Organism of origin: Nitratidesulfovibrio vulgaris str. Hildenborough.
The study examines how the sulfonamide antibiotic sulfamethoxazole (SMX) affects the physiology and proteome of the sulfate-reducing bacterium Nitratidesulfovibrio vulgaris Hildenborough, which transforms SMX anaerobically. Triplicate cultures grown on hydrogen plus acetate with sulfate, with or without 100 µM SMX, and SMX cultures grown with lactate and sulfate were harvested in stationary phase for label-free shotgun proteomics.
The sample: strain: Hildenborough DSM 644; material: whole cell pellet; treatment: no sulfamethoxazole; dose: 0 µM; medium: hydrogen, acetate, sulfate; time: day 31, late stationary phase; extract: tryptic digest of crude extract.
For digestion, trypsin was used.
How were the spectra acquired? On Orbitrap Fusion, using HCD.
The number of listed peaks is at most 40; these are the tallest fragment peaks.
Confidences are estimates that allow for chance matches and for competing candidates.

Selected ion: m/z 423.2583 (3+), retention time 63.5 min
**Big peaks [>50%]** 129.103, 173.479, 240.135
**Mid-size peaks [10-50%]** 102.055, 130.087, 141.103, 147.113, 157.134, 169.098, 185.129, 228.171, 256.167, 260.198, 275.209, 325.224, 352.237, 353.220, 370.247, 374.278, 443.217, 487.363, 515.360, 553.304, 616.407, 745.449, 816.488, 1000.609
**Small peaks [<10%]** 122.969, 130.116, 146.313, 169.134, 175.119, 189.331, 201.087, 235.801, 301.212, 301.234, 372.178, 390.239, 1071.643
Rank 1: VPAALAEELVKK
P(correct): 0.99
Modifications: none
Calculated monoisotopic mass: 1266.7547 Da
Explained intensity: 57%
Bonds covered: 10 of 11
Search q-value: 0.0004
Source protein: Elongation factor G (fusA, Q72CI3)
Protein positions: 678-689
Taxon: Nitratidesulfovibrio vulgaris
Neutral mass: 1266.753 Da
Ion assignments: imm E (102.055), y1-H2O+ (129.103), y1-NH3+ (130.087), y1+ (147.113), a2+ (169.134), PAA internal (240.135), AAL internal (256.167), y2+ (275.209), PAAL internal (353.220), EEL internal (372.178), y3+ (374.278), y11+++ (390.239), LAEE internal (443.217), y4+ (487.363), PAALAE internal (553.304), y5+ (616.407), y6+ (745.449), y7+ (816.488), y9+ (1000.609), y10+ (1071.643)